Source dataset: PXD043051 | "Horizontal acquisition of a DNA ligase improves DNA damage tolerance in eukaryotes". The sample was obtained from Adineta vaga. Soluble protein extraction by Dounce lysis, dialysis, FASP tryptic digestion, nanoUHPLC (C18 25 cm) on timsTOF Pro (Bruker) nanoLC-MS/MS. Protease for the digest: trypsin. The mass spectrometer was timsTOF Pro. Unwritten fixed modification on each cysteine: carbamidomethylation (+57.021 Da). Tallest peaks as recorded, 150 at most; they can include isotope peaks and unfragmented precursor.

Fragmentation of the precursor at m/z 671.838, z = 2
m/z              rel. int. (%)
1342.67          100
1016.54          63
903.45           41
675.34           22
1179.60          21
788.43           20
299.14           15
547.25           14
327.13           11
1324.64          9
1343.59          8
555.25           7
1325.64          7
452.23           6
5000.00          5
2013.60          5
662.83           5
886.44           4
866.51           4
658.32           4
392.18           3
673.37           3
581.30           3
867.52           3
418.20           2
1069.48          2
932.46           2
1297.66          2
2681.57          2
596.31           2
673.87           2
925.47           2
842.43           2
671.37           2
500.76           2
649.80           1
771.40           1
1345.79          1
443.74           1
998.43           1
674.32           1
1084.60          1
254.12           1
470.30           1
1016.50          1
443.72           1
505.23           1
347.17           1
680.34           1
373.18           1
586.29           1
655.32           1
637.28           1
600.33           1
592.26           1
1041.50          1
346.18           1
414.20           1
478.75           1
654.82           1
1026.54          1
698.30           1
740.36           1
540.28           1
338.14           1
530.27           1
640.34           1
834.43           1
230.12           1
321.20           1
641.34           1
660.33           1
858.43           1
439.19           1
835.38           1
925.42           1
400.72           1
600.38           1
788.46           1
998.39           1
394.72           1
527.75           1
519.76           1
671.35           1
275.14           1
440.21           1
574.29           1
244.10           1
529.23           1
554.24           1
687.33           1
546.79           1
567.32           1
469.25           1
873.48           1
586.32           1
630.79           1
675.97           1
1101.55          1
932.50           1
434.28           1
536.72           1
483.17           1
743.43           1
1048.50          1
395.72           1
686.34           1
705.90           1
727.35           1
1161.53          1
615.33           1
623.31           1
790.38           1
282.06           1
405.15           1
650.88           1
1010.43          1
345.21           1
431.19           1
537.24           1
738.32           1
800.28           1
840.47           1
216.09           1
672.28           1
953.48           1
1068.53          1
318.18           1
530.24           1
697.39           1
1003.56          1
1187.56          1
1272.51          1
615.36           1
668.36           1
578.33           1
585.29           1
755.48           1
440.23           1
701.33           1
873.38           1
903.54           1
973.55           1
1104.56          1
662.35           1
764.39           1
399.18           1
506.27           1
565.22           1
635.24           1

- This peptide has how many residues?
  10 residues in total.

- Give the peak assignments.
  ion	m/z
y3+	418.20
y4+	547.25
y5+	675.34
y6+	788.43
y6++	394.72
y7+	903.45
y7++	452.23
y8+	1016.54
y9+	1179.60
b2+	327.13
b3+	440.21
b4+	555.25
b7+	925.47
y4-H2O+	529.23
y5-NH3+	658.32
y6-NH3+	771.40
y9-H2O++	581.30
b4-H2O+	537.24
a2+	299.14
precursor-H2O++	662.83
precursor+	1342.67
int YLD	392.18
int LDLK	470.30

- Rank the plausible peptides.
  YYLDLKENER (prob. 99%)